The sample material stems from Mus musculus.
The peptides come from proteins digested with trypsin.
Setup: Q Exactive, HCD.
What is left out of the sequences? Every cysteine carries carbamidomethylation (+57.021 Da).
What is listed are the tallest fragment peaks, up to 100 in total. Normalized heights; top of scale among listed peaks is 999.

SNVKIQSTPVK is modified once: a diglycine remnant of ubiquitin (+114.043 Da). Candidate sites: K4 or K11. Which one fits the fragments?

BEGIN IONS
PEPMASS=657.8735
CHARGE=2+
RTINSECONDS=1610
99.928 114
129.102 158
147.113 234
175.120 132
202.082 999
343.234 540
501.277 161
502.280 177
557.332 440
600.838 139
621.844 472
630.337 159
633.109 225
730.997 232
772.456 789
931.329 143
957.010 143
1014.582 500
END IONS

Supporting ion data: y1 at 147.113, y3 at 343.234 and y7 at 772.456. Fit: K4, not K11. With the modification at K4, the peptide reads SNVK(+114.04)IQSTPVK.

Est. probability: 99%
Assigned peaks: 129.102 is y1-H2O, 147.113 is y1, 202.082 is b2, 343.234 is y3, 557.332 is y9^2, 772.456 is y7